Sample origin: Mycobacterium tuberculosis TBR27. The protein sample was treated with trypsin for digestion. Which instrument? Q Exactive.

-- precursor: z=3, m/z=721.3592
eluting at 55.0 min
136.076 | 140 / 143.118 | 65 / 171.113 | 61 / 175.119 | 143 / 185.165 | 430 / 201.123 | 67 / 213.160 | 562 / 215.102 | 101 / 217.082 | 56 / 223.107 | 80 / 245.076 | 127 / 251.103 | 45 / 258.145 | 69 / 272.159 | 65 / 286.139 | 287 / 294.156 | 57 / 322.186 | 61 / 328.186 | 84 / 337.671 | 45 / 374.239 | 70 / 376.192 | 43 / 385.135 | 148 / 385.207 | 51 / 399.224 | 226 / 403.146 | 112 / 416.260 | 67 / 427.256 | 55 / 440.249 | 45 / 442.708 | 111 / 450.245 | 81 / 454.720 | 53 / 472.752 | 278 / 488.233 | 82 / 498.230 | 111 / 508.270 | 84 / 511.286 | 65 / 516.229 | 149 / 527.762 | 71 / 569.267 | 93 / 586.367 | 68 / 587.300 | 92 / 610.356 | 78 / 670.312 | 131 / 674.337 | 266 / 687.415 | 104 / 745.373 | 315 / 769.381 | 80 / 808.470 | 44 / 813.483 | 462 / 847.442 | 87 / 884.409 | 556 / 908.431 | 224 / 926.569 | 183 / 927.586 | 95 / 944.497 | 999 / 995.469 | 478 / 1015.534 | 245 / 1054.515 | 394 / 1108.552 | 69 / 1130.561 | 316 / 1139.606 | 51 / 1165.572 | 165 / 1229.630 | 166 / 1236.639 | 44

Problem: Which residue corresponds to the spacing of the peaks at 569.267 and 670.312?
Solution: The gap comes to 101.045. The residue that fits is threonine (T), residue mass 101.048.

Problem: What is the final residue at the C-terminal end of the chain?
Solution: That is arginine (R).

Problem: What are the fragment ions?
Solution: 175.12 = y_1; 322.19 = y_2; 450.25 = y_3; 587.30 = y_4; 294.16 = y_4++; 674.34 = y_5; 337.67 = y_5++; 745.37 = y_6; 908.43 = y_7; 454.72 = y_7++; 995.47 = y_8; 1108.55 = y_9; 1165.57 = y_10; 569.27 = b_5; 670.31 = b_6; 769.38 = b_7; 884.41 = b_8; 442.71 = b_8++; 1054.52 = b_10; 527.76 = b_10++; 376.19 = b_7-H2O++; 258.15 = GIS internal; 286.14 = DIG internal; 328.19 = VDI internal; 385.21 = VDIG internal; 399.22 = DIGI internal; 136.08 = immonium Y

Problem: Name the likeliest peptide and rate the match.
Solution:
  RPAEDTVDIGISYASHQFR - 99%
Probably co-isolated: VLVDAPC[Carbamidomethyl]TGLGALR, 2+, precursor 721.40. Ions: 213.16 = b_2; 416.26 = y_4; 427.26 = b_4; 586.37 = y_6; 687.42 = y_7; 847.44 = y_8; 944.50 = y_9; 1015.53 = y_10; 1130.56 = y_11; 1229.63 = y_12